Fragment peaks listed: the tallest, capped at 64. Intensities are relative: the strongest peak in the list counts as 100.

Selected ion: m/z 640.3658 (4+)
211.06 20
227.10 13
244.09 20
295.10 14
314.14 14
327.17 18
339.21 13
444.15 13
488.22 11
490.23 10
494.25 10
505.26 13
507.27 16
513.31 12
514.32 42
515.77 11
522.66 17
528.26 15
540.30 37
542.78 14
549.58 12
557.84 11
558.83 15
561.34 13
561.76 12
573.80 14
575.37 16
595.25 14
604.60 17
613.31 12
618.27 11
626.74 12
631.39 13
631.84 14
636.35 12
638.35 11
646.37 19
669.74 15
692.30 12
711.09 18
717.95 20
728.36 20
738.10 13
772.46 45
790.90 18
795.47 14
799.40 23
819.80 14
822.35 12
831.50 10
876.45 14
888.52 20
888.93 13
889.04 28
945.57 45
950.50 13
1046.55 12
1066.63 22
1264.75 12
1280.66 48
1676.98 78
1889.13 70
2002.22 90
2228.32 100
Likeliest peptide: NESPEILVNEPLRIEALKPIQR (probable, 90%)
Mods: none
Mass error: +4.4 ppm
Intensity explained: 37%
Backbone bonds with an ion: 8 of 21
Source protein: Quinolinate synthase (nadA, A5FCK1)
Observed mass: 2557.434 Da
Order taken from the database: N1-E2, N9-K18, P19-R22
What each peak is: 2228.32 [y19] | 2002.22 [y17] | 1676.98 [y14] | 1889.13 [y16] | 772.46 [y20(3+)] | 244.09 [b2] | 888.52 [y15(2+)] | 711.09 [y18(3+)] | 314.14 [int ESP] | 339.21 [int PIQ] | 950.50 [b17-H2O(2+)] | 513.31 [y4] | 557.84 [y19(4+)]

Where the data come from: This one is from Flavobacterium johnsoniae. The digestion used trypsin. Measured on timsTOF Pro.